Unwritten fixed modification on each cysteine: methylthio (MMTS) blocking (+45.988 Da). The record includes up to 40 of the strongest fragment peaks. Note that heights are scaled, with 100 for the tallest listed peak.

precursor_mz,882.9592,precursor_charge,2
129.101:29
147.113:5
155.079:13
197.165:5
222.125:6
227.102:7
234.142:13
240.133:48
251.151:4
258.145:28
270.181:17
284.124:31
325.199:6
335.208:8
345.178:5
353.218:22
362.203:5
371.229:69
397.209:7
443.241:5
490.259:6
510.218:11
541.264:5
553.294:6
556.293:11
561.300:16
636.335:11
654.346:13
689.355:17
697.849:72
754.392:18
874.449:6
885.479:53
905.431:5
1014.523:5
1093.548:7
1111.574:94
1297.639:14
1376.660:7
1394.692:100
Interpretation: EKLPGEPEPVQAQQSK
Confidence: 0.99
PTMs: none
Mass error: -0.9 ppm
Intensity explained: 89%
Bonds covered: 12 of 15
Protein's organism: Gallus gallus
Fragment assignments: 147.113 = y(1), 234.142 = y(2), 362.203 = y(3), 490.259 = y(4), 561.300 = y(5), 689.355 = y(6), 885.479 = y(8), 443.241 = y(8)(2+), 1014.523 = y(9), 1111.574 = y(10), 556.293 = y(10)(2+), 1297.639 = y(12), 1394.692 = y(13), 697.849 = y(13)(2+), 754.392 = y(14)(2+), 258.145 = b(2), 371.229 = b(3), 654.346 = b(6), 129.101 = y(1)-H2O, 345.178 = y(3)-NH3, 240.133 = b(2)-H2O, 353.218 = b(3)-H2O, 636.335 = b(6)-H2O, 874.449 = precursor-NH3(2+), 227.102 = internal-EP, 284.124 = internal-PGE, 397.209 = internal-LPGE, 510.218 = internal-PGEPE

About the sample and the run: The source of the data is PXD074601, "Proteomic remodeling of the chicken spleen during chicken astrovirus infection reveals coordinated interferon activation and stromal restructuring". The sample originates from Gallus gallus. Experimental condition: strain: specific-pathogen-free White Leghorn; material: spleen; time: 4 days post-infection. Protease: trypsin. Measured on Q Exactive.